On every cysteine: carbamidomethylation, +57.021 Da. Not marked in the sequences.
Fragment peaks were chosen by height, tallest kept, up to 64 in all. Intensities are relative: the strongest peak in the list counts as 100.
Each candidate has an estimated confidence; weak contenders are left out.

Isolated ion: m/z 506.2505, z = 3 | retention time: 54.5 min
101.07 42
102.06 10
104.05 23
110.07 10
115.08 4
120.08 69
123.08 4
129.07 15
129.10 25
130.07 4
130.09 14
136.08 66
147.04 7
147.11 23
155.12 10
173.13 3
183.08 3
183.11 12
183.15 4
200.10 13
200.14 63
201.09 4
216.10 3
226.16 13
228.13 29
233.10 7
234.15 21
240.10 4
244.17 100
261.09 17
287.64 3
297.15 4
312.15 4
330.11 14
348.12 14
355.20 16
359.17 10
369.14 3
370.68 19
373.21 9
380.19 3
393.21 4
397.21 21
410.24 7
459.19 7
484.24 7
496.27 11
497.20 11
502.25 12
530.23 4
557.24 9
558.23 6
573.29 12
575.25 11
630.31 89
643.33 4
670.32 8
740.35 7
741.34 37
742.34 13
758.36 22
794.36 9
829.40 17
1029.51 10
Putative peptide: NLMESLAQGAEEPK
Confidence: firm, 99%
Mods: none | Theoretical neutral mass: 1515.7239 Da | Mass error: +3.8 ppm | Explained intensity: 69% | Source protein: Mitogen-activated protein kinase kinase kinase 5 (MAP3K5, Q99683) | Location: 1068-1081 | Precursor neutral mass: 1515.730 Da | Order not fixed by the main ion series: N1-L2, E4-S5
Peak identities:
101.07 42 immonium Q
102.06 10 immonium E
104.05 23 immonium M
110.07 10 unknown
115.08 4 unknown
120.08 69 unknown
123.08 4 unknown
129.07 15 int. GA
129.10 25 y1-H2O
130.07 4 unknown
130.09 14 y1-NH3
136.08 66 unknown
147.04 7 unknown
147.11 23 y1
155.12 10 unknown
173.13 3 unknown
183.08 3 int. AE-H2O
183.11 12 unknown
183.15 4 unknown
200.10 13 int. AQ
200.14 63 a2
201.09 4 int. AE
216.10 3 unknown
226.16 13 y2-H2O
228.13 29 b2
233.10 7 int. ME-CO
234.15 21 unknown
240.10 4 unknown
244.17 100 y2
261.09 17 int. ME
287.64 3 unknown
297.15 4 unknown
312.15 4 unknown
330.11 14 int. MES-H2O
348.12 14 int. MES
355.20 16 y3-H2O
359.17 10 b3
369.14 3 unknown
370.68 19 y7-H2O²⁺
373.21 9 y3
380.19 3 unknown
393.21 4 unknown
397.21 21 unknown
410.24 7 unknown
459.19 7 unknown
484.24 7 y4-H2O
496.27 11 unknown
497.20 11 unknown
502.25 12 y4
530.23 4 unknown
557.24 9 b5-H2O
558.23 6 unknown
573.29 12 y5
575.25 11 b5
630.31 89 y6
643.33 4 unknown
670.32 8 b6-H2O
740.35 7 y7-H2O
741.34 37 y7-NH3
742.34 13 b7-NH3
758.36 22 y7
794.36 9 unknown
829.40 17 y8
1029.51 10 unknown

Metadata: The sample comes from Homo sapiens. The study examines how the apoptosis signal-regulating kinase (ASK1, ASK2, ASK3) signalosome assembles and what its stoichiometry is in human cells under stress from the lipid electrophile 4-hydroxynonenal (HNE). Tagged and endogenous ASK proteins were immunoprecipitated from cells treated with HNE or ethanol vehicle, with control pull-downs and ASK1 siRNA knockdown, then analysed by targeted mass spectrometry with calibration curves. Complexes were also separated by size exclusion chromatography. Sample conditions: tag: FLAG. Protease used: trypsin. How were the ions fragmented? By HCD.